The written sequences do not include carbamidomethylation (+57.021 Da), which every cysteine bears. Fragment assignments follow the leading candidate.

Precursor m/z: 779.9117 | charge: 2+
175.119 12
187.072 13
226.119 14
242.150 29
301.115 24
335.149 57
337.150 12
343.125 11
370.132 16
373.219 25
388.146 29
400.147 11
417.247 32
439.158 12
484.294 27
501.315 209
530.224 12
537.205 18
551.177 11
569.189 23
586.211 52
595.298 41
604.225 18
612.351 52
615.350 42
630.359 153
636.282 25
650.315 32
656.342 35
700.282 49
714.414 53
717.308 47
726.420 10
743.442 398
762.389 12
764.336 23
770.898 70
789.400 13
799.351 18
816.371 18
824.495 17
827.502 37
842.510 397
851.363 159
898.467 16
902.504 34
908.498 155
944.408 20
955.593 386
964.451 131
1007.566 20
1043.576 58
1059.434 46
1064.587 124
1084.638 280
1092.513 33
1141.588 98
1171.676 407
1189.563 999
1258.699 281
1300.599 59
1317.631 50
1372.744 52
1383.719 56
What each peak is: y4 at 501.315, y5 +E at 630.359, y6 +L at 743.442, y7 +V at 842.510, y8 +L at 955.593, y9 +E at 1084.638, y10 +S at 1171.676, y11 +S at 1258.699, y12 +N at 1372.744, b2 +DA at 187.072, b3 +N at 301.115, b4 +S at 388.146, b6 +SE at 604.225, b7 +L at 717.308, b8 +V at 816.371, y5-H2O at 612.351, y6-NH3 at 726.420, y7-H2O at 824.495, b4-H2O at 370.132, b6-H2O at 586.211, b7-NH3 at 700.282, b8-NH3 at 799.351, precursor-H2O(2+) at 770.898
Rank 1: DANSSELVLEPTRK 99%
Mods: none | Error: +5.8 ppm | Backbone bonds with an ion: 9 of 13 | Measured neutral mass: 1557.809 Da | Cleavage: one end was not made by the enzyme | Residues whose order the peaks leave open: D1-A2, P11-K14

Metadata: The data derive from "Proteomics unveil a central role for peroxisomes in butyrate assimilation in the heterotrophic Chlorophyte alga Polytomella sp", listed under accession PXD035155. Sample species: Polytomella sp. SAG 198.80. The sample: strain: SAG 198.80; material: cells; medium: HAP medium with acetate (1 gC/L); time: exponential growth phase. Protease for the digest: trypsin. The mass spectrometer used for acquisition was Q Exactive HF.